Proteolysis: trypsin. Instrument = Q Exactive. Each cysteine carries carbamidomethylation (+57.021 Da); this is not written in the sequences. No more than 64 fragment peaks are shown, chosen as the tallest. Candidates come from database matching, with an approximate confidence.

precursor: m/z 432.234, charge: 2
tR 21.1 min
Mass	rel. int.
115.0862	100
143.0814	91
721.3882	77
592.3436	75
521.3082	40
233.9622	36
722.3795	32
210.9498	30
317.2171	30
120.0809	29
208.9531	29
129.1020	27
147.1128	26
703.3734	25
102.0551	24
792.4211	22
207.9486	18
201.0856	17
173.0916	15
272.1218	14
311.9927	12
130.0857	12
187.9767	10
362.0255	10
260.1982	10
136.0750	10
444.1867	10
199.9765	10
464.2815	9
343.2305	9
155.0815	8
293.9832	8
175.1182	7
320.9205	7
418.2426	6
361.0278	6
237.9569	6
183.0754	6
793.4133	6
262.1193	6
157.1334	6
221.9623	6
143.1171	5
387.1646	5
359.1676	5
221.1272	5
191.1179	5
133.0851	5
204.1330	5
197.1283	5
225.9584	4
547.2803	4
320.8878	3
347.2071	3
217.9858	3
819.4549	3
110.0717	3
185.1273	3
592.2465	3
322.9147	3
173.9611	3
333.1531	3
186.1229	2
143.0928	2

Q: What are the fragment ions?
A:
102.0551 → immonium E
115.0862 → a(2)
120.0809 → immonium F
129.1020 → y(1)-H2O
130.0857 → y(1)-NH3
143.0814 → b(2)
147.1128 → y(1)
173.0916 → internal AE-CO
183.0754 → internal AE-H2O
201.0856 → internal AE
260.1982 → y(2)
262.1193 → internal GFG
272.1218 → b(3)
317.2171 → y(3)
333.1531 → internal AGFG
464.2815 → y(4)
521.3082 → y(5)
592.3436 → y(6)
703.3734 → y(7)-H2O
721.3882 → y(7)
792.4211 → y(8)

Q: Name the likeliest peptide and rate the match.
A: AAEAGFGLK
Match confidence: 99%

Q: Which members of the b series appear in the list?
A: b2 and b3.

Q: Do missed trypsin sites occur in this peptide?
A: There are none.

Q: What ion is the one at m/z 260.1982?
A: Assignment for m/z 260.1982: y(2), i.e. the last 2 residues (LK), charge 1+.

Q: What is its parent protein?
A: Imidazolonepropionase (hutI, P42084), residues 239 to 247.